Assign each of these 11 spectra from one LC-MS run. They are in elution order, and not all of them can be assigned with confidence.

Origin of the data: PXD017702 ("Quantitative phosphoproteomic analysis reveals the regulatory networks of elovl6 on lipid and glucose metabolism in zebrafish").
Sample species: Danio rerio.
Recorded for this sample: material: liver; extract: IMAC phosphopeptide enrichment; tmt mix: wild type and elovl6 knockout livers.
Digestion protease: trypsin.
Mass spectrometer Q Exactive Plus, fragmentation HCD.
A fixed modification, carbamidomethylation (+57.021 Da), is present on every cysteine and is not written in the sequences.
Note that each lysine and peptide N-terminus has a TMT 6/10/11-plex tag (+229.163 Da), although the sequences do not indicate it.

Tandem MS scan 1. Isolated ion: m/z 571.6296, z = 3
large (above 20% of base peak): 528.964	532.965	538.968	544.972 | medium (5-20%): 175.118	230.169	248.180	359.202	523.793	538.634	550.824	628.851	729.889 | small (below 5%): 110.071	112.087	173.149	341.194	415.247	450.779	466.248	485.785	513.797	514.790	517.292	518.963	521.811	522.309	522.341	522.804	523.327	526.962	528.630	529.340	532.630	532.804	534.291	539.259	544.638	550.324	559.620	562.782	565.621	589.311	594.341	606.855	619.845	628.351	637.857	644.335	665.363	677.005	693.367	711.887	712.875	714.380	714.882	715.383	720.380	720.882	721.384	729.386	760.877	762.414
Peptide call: GQSSPGKSS(+79.97)PSR, probability 95%
Bonds covered: 6 of 11 | Protein's organism: Danio rerio
Labelled peaks: y1 (175.12), y3 (359.20), y8(2+) (562.78), b2 (415.25), b4 (589.31), b7(2+) (550.82), b8(2+) (594.34), y3-H2O (341.19), y8-H3PO4(2+) (513.80), b9-H3PO4(2+) (628.85), b11-H2O(2+) (760.88), precursor-H3PO4(3+) (538.97), precursor-H2O(3+) (565.62), immonium R-NH3 (112.09), cleaved tag (230.17)

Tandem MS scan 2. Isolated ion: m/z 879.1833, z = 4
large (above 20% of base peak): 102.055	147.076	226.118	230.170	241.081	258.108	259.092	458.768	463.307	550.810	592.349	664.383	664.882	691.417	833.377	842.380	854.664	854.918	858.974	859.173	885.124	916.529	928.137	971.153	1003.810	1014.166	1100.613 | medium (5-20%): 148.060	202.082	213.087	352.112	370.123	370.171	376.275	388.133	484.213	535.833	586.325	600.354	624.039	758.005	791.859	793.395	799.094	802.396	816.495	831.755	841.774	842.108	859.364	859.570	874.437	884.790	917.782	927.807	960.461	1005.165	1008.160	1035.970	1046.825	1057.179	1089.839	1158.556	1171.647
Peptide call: NKDES(+79.97)QSEGSTPSGQNSAAPSPQVESK, probability 30%; else NKDESQSEGST(+79.97)PSGQNSAAPSPQVESK, probability 20%; else NKDESQSEGS(+79.97)TPSGQNSAAPSPQVESK, probability 15%; else NKDESQS(+79.97)EGSTPSGQNSAAPSPQVESK, probability 15%
Protein's organism: Danio rerio
Labelled peaks, assuming the first: y1 (376.28), y2 (463.31), y3 (592.35), y4 (691.42), y6 (916.53), y6(2+) (458.77), y8 (1100.61), y8(2+) (550.81), y9 (1171.65), y9(2+) (586.33), b3 (816.50), b15(2+) (1035.97), b10-H2O(2+) (791.86), b11-H3PO4(2+) (802.40), b11-H2O(2+) (842.38), b19-H3PO4(2+) (1158.56), internal PSGQ (370.17), internal PSGQN (484.21), immonium E (102.06), cleaved tag (230.17)

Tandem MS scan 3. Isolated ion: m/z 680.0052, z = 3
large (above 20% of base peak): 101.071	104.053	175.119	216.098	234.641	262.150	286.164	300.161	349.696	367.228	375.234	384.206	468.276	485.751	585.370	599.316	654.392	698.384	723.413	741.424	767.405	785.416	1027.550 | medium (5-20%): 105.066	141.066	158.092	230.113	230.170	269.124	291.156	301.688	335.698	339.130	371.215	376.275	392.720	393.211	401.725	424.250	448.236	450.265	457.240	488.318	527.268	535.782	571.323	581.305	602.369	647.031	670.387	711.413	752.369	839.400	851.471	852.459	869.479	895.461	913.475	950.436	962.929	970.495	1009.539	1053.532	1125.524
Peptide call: HTMVSQGTQSS(+79.97)PILSR, probability 99%
Bonds covered: 14 of 15 | Protein's organism: Danio rerio
Labelled peaks: y1 (175.12), y2 (262.15), y3 (375.23), y4 (488.32), y5 (585.37), y6 (752.37), y7 (839.40), y10 (1125.52), b1 (367.23), b2 (468.28), b2(2+) (234.64), b3 (599.32), b3(2+) (300.16), b4 (698.38), b4(2+) (349.70), b5 (785.42), b5(2+) (393.21), b6 (913.48), b6(2+) (457.24), b7 (970.50), b7(2+) (485.75), y1-NH3 (158.09), y6-H3PO4 (654.39), y7-H3PO4 (741.42), y7-H3PO4(2+) (371.22), y8-H3PO4 (869.48), y8-NH3 (950.44), y10-H3PO4 (1027.55), b2-H2O (450.27), b3-H2O (581.31), b3-H2O(2+) (291.16), b5-H2O (767.41), b5-H2O(2+) (384.21), b6-H2O (895.46), b6-H2O(2+) (448.24), b8-H2O (1053.53), b8-H2O(2+) (527.27), a3 (571.32), a4 (670.39), internal SQ (216.10), internal TQ (230.11), immonium Q (101.07), immonium M (104.05), cleaved tag (230.17)

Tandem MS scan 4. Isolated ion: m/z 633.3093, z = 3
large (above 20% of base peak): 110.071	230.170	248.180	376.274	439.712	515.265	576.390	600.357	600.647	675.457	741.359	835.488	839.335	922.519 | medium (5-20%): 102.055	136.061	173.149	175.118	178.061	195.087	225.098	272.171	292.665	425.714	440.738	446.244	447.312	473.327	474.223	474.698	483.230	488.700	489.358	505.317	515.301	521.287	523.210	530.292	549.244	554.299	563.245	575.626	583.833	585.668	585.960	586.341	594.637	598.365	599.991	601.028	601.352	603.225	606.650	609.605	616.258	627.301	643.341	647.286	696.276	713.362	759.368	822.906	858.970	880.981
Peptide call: SES(+79.97)PEHSCVSLK, probability 98%
Bonds covered: 9 of 11 | Protein's organism: Danio rerio
Labelled peaks: y1 (376.27), y2 (489.36), y3 (576.39), y4 (675.46), y5 (835.49), y6 (922.52), y7(2+) (530.29), y9(2+) (643.34), b2 (446.24), b5 (839.34), b6(2+) (488.70), y7-H2O(2+) (521.29), b3-H3PO4 (515.27), b5-H3PO4 (741.36), b6-H3PO4(2+) (439.71), b7-H3PO4(2+) (483.23), b7-H2O(2+) (523.21), b8-H3PO4(2+) (563.25), b8-H2O(2+) (603.23), b10-H2O(2+) (696.28), precursor-H3PO4(3+) (600.65), precursor-H2O(3+) (627.30), internal HS (225.10), immonium E (102.06), immonium H (110.07), cleaved tag (230.17)

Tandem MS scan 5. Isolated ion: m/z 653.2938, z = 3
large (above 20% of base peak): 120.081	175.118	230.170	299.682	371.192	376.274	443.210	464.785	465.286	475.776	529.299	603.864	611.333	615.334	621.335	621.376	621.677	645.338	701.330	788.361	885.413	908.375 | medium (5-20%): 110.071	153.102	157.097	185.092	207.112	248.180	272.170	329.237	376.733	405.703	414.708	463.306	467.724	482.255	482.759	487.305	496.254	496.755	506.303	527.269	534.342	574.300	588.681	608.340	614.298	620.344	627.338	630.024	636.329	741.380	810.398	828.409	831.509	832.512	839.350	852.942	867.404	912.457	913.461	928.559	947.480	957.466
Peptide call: VMS(+79.97)PDSFPSSSSQHR, probability 99%
Bonds covered: 8 of 14 | Protein's organism: Danio rerio
Labelled peaks: y1 (175.12), y4 (527.27), y5 (614.30), y6 (701.33), y7 (788.36), y8 (885.41), y8(2+) (443.21), b1 (329.24), b5 (839.35), y8-H2O (867.40), b3-H3PO4 (529.30), b5-H3PO4 (741.38), b6-H3PO4 (828.41), b6-H2O (908.38), immonium H (110.07), immonium F (120.08), cleaved tag (230.17)

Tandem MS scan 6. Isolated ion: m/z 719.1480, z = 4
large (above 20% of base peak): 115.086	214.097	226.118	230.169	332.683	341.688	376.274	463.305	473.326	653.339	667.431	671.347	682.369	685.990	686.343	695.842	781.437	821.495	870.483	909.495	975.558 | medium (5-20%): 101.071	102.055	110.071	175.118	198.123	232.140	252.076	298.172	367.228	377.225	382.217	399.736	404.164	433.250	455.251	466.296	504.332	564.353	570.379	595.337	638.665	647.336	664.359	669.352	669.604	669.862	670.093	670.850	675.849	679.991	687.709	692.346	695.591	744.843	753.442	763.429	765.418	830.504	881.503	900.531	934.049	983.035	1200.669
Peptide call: HVESVQPQPLVERPTVT(+79.97)PPPK, probability 80%; else HVESVQPQPLVERPT(+79.97)VTPPPK, probability 15%
Protein's organism: Danio rerio
Labelled peaks, assuming the first: y1 (376.27), y2 (473.33), y3 (570.38), y4 (667.43), y11(2+) (765.42), y13(2+) (870.48), y15(2+) (983.04), b1 (367.23), b2 (466.30), b3 (595.34), b3(2+) (298.17), b4 (682.37), b4(2+) (341.69), b5 (781.44), b6 (909.50), b6(2+) (455.25), y13-H3PO4(2+) (821.50), y15-H3PO4(2+) (934.05), b4-H2O (664.36), b4-H2O(2+) (332.68), b5-H2O (763.43), b5-H2O(2+) (382.22), b20-H3PO4(2+) (1200.67), a5 (753.44), a6 (881.50), internal QP-CO (198.12), internal QP (226.12), immonium Q (101.07), immonium E (102.06), immonium H (110.07), cleaved tag (230.17)

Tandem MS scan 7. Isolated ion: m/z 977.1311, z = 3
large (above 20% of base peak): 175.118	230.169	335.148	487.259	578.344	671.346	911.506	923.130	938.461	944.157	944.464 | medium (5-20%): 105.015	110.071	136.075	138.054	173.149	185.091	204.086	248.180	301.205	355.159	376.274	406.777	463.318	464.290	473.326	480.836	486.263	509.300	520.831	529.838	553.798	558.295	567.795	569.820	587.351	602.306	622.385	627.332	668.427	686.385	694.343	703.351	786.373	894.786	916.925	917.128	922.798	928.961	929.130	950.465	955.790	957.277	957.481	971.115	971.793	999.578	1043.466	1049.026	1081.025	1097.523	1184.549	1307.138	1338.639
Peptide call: RKS(+79.97)IDDSEM(+15.99)ESPVDDVFYSR, probability 99%
Bonds covered: 7 of 19 | Protein's organism: Danio rerio
Labelled peaks: y1 (175.12), y5 (671.35), y6 (786.37), y9 (1097.52), y10 (1184.55), b5(2+) (569.82), b6(2+) (627.33), b11(2+) (916.93), b3-H3PO4(2+) (406.78), b4-H3PO4(2+) (463.32), b5-H3PO4(2+) (520.83), b6-H3PO4(2+) (578.34), b8-H3PO4(2+) (686.39), b15-H3PO4(2+) (1081.03), precursor-H3PO4(3+) (944.46), precursor-CH4SO(3+) (955.79), precursor-H2O(3+) (971.12), immonium Y (136.08), cleaved tag (230.17)

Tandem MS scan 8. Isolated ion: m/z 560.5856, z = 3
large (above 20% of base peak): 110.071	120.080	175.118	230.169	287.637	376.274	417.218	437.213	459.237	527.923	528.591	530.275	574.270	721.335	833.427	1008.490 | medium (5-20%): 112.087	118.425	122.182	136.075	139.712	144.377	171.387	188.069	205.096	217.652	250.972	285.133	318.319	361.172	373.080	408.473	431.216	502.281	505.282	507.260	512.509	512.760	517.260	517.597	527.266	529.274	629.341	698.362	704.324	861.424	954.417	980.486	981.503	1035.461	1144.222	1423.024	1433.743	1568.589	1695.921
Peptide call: DNAVS(+79.97)YFHFDR, probability 99%
Bonds covered: 7 of 10
Labelled peaks: y1 (175.12), y3 (437.21), y4 (574.27), y4(2+) (287.64), y5 (721.34), y5(2+) (361.17), b2 (459.24), b3 (530.28), b4 (629.34), b5-H3PO4 (698.36), b6-H3PO4 (861.42), b7-H3PO4 (1008.49), a3 (502.28), precursor-H3PO4(3+) (527.92), internal FH (285.13), immonium H (110.07), immonium R-NH3 (112.09), immonium F (120.08), immonium Y (136.08), cleaved tag (230.17)

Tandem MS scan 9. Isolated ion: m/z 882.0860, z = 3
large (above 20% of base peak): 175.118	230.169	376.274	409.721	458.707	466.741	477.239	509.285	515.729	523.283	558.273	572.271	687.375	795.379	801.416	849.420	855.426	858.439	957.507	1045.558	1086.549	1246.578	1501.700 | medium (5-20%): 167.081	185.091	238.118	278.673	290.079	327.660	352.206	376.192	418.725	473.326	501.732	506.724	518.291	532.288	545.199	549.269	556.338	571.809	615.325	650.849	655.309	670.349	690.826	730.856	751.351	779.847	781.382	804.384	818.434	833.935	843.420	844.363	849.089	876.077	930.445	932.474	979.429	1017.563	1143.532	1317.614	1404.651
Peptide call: TRS(+79.97)FDNLPSACEVGNPLTSNR, probability 50%; else T(+79.97)RSFDNLPSACEVGNPLTSNR, probability 50%
Protein's organism: Danio rerio
Labelled peaks, assuming the first: y1 (175.12), y3 (376.19), y4 (477.24), y6 (687.38), y7 (801.42), y8 (858.44), y9 (957.51), y10 (1086.55), y11 (1246.58), y12 (1317.61), y13 (1404.65), y14 (1501.70), y14(2+) (751.35), b3(2+) (327.66), b5(2+) (458.71), b6(2+) (515.73), b7 (1143.53), b7(2+) (572.27), b11(2+) (779.85), b12(2+) (844.36), b15(2+) (979.43), y6-NH3 (670.35), b3-H3PO4 (556.34), b3-H3PO4(2+) (278.67), b4-H3PO4(2+) (352.21), b5-H3PO4 (818.43), b5-H3PO4(2+) (409.72), b6-H3PO4 (932.47), b6-H3PO4(2+) (466.74), b6-H2O(2+) (506.72), b7-H3PO4 (1045.56), b7-H3PO4(2+) (523.28), b8-H3PO4(2+) (571.81), b9-H3PO4(2+) (615.33), b9-H2O(2+) (655.31), b10-H3PO4(2+) (650.85), b10-H2O(2+) (690.83), b11-H3PO4(2+) (730.86), b12-H3PO4(2+) (795.38), b15-H3PO4(2+) (930.45), precursor-H3PO4(3+) (849.42), precursor-H2O(3+) (876.08), internal PS-H2O (167.08), internal PS (185.09), internal CE (290.08), internal PSACE (545.20), cleaved tag (230.17)

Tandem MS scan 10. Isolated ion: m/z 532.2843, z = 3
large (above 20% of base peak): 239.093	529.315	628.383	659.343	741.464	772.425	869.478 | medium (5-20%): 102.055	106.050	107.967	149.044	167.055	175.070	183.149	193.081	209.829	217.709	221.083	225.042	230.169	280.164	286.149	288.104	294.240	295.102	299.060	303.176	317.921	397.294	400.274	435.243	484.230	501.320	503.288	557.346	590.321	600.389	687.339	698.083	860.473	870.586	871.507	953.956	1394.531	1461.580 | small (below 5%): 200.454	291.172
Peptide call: GLEVPLS(+79.97)SSLQR, probability 95%; else GLEVPLSS(+79.97)SLQR, probability 5%
Bonds covered: 6 of 11 | Protein's organism: Danio rerio
Labelled peaks, assuming the first: y2 (303.18), y4 (503.29), y5 (590.32), y8(2+) (484.23), b2 (400.27), b3 (529.32), b4 (628.38), y2-NH3 (286.15), y6-H3PO4 (659.34), y7-H3PO4 (772.43), y8-H3PO4 (869.48), y8-H3PO4(2+) (435.24), a3 (501.32), a4 (600.39), internal SS (175.07), immonium E (102.06), cleaved tag (230.17)

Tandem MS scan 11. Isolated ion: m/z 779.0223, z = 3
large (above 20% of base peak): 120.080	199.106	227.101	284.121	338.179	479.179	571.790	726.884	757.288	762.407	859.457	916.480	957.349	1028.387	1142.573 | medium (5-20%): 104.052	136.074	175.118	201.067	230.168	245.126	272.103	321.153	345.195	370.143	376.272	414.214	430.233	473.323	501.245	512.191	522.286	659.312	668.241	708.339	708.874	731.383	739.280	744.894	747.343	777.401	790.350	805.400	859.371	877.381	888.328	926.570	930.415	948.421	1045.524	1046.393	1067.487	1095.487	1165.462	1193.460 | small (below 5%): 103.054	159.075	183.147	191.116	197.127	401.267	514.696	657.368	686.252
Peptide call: DS(+79.97)SSAMSAFPEGPPVLDYR, probability 95%
Bonds covered: 13 of 18 | Protein's organism: Danio rerio
Labelled peaks: y1 (175.12), y2 (338.18), y6 (762.41), y7 (859.46), y7(2+) (430.23), y8 (916.48), y9 (1045.52), y10 (1142.57), y10(2+) (571.79), b1 (345.20), b2 (512.19), b4 (686.25), b5 (757.29), b6 (888.33), b8 (1046.39), b9 (1193.46), y2-NH3 (321.15), b2-H3PO4 (414.21), b3-H3PO4 (501.25), b4-H2O (668.24), b5-H3PO4 (659.31), b5-H2O (739.28), b6-H3PO4 (790.35), b7-H3PO4 (877.38), b7-H2O (957.35), b8-H3PO4 (948.42), b8-H2O (1028.39), b9-H3PO4 (1095.49), a9 (1165.46), internal SA (159.08), internal PV (197.13), internal PE-CO (199.11), internal PE (227.10), internal FP (245.13), internal PEG (284.12), internal PPVLD (522.29), immonium M (104.05), immonium F (120.08), immonium Y (136.07), cleaved tag (230.17)